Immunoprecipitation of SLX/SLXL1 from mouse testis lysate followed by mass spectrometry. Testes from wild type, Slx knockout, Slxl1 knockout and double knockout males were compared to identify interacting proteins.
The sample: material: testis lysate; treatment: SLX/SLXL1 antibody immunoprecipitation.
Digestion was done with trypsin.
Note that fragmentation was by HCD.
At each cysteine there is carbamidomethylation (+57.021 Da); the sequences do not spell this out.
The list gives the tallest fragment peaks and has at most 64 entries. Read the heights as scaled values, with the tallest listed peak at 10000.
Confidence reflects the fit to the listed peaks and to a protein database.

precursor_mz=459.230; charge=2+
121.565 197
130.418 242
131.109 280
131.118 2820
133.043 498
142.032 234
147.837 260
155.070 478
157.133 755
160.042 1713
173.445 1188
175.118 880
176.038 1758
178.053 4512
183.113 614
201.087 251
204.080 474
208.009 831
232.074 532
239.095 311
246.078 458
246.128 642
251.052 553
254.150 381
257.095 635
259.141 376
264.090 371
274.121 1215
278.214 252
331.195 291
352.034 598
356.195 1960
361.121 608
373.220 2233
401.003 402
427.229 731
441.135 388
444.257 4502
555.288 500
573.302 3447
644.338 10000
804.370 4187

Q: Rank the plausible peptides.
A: LCAEAPTR
Conf.: 99%

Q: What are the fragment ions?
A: {"175.12": "y1", "373.22": "y3", "444.26": "y4", "573.30": "y5", "644.34": "y6", "804.37": "y7", "274.12": "b2", "259.14": "y2-NH3", "356.20": "y3-NH3", "427.23": "y4-NH3", "555.29": "y5-H2O", "246.13": "a2", "201.09": "int AE", "204.08": "int CA-CO", "232.07": "int CA", "361.12": "int CAE", "133.04": "immonium C(cam)"}

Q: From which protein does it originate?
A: Expressed sequence BB014433 (BB014433, Q8C5R5), residues 201 to 208.

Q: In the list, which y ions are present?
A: y1, y3, y4, y5, y6 and y7.